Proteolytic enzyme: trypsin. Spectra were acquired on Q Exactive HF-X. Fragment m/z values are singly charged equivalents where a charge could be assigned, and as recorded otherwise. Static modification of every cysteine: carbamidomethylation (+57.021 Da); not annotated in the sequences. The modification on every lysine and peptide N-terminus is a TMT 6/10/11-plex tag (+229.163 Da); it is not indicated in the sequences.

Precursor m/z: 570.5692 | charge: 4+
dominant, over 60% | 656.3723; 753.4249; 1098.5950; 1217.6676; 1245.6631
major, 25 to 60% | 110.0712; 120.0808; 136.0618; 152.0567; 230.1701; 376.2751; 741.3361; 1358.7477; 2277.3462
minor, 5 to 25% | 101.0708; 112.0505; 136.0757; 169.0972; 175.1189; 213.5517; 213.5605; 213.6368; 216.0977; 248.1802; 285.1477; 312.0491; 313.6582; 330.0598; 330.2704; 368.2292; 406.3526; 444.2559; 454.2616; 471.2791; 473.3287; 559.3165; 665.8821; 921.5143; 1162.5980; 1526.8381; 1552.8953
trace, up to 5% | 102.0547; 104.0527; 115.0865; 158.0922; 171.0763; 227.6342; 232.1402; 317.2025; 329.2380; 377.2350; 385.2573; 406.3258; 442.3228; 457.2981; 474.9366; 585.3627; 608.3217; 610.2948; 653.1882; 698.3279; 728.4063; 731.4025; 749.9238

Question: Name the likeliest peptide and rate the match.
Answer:
* SHDGDKFIPAPPSSPLR (confidence 0.99)

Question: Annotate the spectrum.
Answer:
b7: 1245.6631
b6: 1098.5950
a7: 1217.6676
y6: 656.3723
y7: 753.4249
cleaved tag: 230.1701
immonium F: 120.0808
immonium H: 110.0712
b5: 741.3361
b8: 1358.7477
y9: 921.5143
y1: 175.1189
b10: 1526.8381
y5: 559.3165
b3^2: 285.1477
int(PA): 169.0972
b2: 454.2616
y3-17: 368.2292
b4^2: 313.6582
y3: 385.2573
y1-17: 158.0922
b9^2: 728.4063
b1: 317.2025
b2^2: 227.6342

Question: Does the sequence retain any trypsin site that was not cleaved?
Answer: Yes, 1: after K6.

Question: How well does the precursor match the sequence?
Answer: Expected m/z 570.5692; deviation +0.1 ppm.

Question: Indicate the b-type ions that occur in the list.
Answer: b1, b2, b3, b4, b5, b6, b7, b8, b9 and b10.

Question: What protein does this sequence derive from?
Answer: CCR4-NOT transcription complex subunit 10 (CNOT10, Q9H9A5), residues 508 to 524.